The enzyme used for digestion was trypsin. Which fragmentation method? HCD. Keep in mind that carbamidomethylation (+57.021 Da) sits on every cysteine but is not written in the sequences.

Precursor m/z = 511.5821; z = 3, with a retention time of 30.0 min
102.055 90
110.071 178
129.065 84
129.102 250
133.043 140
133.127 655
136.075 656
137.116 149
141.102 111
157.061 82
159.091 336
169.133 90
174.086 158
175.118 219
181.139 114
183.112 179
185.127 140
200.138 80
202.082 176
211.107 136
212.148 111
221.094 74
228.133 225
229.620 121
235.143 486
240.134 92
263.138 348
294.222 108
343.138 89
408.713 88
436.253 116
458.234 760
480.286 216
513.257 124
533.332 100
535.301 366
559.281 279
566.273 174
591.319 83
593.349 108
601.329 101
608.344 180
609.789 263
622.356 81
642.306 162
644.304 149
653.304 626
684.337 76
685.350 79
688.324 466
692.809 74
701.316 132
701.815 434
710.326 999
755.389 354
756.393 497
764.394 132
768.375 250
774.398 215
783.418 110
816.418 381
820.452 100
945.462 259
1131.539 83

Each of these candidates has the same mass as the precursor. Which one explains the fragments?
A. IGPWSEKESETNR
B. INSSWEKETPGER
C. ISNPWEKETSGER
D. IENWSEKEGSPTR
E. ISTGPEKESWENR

INSSWEKETPGER, candidate B.

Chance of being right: 99%
Peak annotations:
| m/z | ion |
|---|---|
| 102.06 | imm(E) |
| 159.09 | imm(W) |
| 174.09 | internal NS-CO |
| 175.12 | y1 |
| 200.14 | a2 |
| 202.08 | internal NS |
| 211.11 | b2-NH3 |
| 228.13 | b2 |
| 229.62 | y4++ |
| 408.71 | y7++ |
| 458.23 | y4 |
| 559.28 | y5 |
| 566.27 | y9++ |
| 609.79 | y10++ |
| 644.30 | y11-H2O++ |
| 653.30 | y11++ |
| 688.32 | y6 |
| 701.32 | y12-H2O++ |
| 701.82 | y12-NH3++ |
| 710.33 | y12++ |
| 816.42 | y7 |
| 945.46 | y8 |
| 1131.54 | y9 |